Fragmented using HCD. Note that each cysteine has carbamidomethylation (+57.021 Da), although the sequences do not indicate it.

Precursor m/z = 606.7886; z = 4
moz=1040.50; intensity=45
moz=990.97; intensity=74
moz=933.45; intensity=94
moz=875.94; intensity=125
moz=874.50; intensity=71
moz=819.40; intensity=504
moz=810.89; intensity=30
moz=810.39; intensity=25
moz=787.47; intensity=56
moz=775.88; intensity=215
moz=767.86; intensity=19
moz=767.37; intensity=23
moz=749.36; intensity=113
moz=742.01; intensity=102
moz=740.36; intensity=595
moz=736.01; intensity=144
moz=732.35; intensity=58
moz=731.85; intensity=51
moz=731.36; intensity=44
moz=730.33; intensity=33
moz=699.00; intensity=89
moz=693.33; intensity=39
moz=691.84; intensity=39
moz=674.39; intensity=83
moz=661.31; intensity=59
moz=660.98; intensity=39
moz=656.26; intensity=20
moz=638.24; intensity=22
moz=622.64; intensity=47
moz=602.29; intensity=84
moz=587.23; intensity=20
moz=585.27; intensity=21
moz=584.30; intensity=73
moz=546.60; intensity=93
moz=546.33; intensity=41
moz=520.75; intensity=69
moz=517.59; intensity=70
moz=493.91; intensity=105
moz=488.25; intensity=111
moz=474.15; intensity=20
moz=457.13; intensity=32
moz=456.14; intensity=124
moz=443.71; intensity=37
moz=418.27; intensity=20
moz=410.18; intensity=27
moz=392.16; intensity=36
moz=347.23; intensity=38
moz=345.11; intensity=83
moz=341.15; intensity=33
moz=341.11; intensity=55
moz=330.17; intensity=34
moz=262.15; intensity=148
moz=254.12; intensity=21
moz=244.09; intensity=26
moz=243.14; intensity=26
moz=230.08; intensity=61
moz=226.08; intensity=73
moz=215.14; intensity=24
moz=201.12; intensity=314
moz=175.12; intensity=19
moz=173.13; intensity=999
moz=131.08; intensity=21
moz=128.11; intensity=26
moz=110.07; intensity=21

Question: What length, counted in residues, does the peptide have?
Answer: 22 residues.

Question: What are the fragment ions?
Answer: 110.07 -> imm. H, 173.13 -> a2, 175.12 -> y1, 201.12 -> b2, 215.14 -> internal LE-CO, 226.08 -> internal EN-H2O, 230.08 -> internal ND, 243.14 -> internal LE, 244.09 -> internal EN, 262.15 -> y2, 330.17 -> b3, 341.15 -> internal NPE, 345.11 -> internal NDD, 443.71 -> y7^2, 474.15 -> internal ENDD, 488.25 -> y4, 493.91 -> y13^3, 517.59 -> y14^3, 520.75 -> y9^2, 546.60 -> y15^3, 584.30 -> y16^3, 585.27 -> y10^2, 602.29 -> y5, 622.64 -> y17^3, 656.26 -> b6-H2O, 660.98 -> y18^3, 661.31 -> y18^3 13C, 691.84 -> y12^2, 699.00 -> y19^3, 731.36 -> y6-H2O, 731.85 -> y13-NH3^2, 732.35 -> b14-H2O^2, 740.36 -> y13^2, 742.01 -> y20^3, 749.36 -> y6, 767.37 -> y14-NH3^2, 775.88 -> y14^2, 810.39 -> y15-H2O^2, 810.89 -> y15-NH3^2, 819.40 -> y15^2, 875.94 -> y16^2, 933.45 -> y17^2, 990.97 -> y18^2, 1040.50 -> y9

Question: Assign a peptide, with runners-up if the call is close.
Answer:
* SLENDDLSAPGREPGHFNPESR - 0.99

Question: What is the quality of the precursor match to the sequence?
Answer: The deviation from the calculated m/z of 606.7848 is +6.2 ppm.

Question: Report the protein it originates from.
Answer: Leucine-rich repeat flightless-interacting protein 1 (LRRFIP1, Q32MZ4), residues 768 to 789.

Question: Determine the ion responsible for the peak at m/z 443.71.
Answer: Identity of m/z 443.71: y7^2 - the last 7 residues (HFNPESR), charge 2+.

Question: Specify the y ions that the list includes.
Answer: y1, y2, y4, y5, y6, y7, y9, y10, y12, y13, y14, y15, y16, y17, y18, y19 and y20.